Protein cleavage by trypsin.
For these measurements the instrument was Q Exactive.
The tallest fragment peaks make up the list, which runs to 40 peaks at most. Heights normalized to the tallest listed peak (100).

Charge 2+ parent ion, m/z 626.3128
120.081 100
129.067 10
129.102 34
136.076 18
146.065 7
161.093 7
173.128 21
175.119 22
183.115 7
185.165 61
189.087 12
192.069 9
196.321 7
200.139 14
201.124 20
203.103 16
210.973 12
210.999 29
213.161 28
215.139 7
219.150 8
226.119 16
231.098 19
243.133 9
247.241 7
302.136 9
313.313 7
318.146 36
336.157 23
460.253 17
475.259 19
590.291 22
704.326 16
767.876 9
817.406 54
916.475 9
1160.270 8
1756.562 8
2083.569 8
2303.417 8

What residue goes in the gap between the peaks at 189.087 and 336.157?
Gap: 147.070 | Match: phenylalanine (F) | Residue mass: 147.068

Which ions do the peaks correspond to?
Imm-F = 120.081, a2 = 161.093, y1 = 175.119, b2 = 189.087, b3-H2O = 318.146, b3 = 336.157, y4 = 460.253, y6 = 704.326, y7 = 817.406, y8 = 916.475

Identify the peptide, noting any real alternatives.
TSFVLEN[Deamidated]STPR
Confidence: 0.98

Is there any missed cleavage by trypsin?
No.